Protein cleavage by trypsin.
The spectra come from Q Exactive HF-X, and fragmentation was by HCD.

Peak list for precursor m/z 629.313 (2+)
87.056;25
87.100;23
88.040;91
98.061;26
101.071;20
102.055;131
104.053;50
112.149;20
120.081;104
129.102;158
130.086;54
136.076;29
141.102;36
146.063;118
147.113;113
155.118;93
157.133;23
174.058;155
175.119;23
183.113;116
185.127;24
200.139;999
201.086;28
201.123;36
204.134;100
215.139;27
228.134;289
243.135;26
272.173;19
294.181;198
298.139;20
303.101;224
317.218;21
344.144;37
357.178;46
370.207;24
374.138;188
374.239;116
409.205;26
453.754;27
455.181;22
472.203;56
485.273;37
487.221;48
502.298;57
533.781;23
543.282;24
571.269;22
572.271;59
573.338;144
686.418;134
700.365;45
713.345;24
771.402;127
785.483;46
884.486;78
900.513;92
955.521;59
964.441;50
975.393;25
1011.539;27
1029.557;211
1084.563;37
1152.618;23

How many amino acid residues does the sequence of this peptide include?
Length: 10 residues.

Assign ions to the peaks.
immonium D	88.040
immonium E	102.055
immonium M	104.053
immonium F	120.081
y1-18	129.102
y1-17	130.086
immonium Y	136.076
a1	146.063
y1	147.113
b1	174.058
y2	294.181
b2	303.101
b3	374.138
y3	409.205
b4	487.221
y9-18^2+	533.781
y4	572.271
y5	700.365
y6	771.402
y7	884.486
y8	955.521
b8	964.441
y9	1084.563

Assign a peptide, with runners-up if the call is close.
[Acetyl]-MEAIAKYDFK - very strong
Another precursor seems to contribute: NIEDVIAQGIGK, charge 2, m/z 628.85; its peaks: y2 204.134, b2 228.134, y3 317.218, b3 357.178, y4 374.239, b4 472.203, y5 502.298, b5 571.269, y6 573.338, y7 686.418, y8 785.483, y9 900.513, y10 1029.557